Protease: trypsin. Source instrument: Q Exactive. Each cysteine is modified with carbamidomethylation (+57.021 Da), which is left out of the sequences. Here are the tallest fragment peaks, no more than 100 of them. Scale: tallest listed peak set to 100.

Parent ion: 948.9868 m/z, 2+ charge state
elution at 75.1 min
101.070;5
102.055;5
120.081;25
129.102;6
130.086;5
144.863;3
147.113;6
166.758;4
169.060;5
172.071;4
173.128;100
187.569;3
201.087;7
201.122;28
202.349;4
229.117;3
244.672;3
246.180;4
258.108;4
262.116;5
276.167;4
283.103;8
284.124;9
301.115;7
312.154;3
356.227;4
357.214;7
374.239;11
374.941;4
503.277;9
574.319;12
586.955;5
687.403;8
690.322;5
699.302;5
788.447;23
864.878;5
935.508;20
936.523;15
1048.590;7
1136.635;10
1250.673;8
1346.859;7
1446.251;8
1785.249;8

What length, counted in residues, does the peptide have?
Its length is 17 residues.

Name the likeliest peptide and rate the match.
TVEGNFNSIFTLAEQVK (99%)

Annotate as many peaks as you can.
Imm-Q (101.070), Imm-E (102.055), Imm-F (120.081), y1-H2O (129.102), y1-NH3 (130.086), y1 (147.113), internal GN (172.071), a2 (173.128), internal AE (201.087), b2 (201.122), internal VE (229.117), y2 (246.180), internal EQ (258.108), internal NF (262.116), internal EGN-H2O (283.103), internal EGN (301.115), b3-H2O (312.154), y3-H2O (356.227), y3-NH3 (357.214), y3 (374.239), y4 (503.277), y5 (574.319), y6 (687.403), y7 (788.447), y8 (935.508), y9 (1048.590)

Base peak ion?
At m/z 173.128 the ion is a2, which denotes the first 2 residues (TV), charge 1+, minus CO.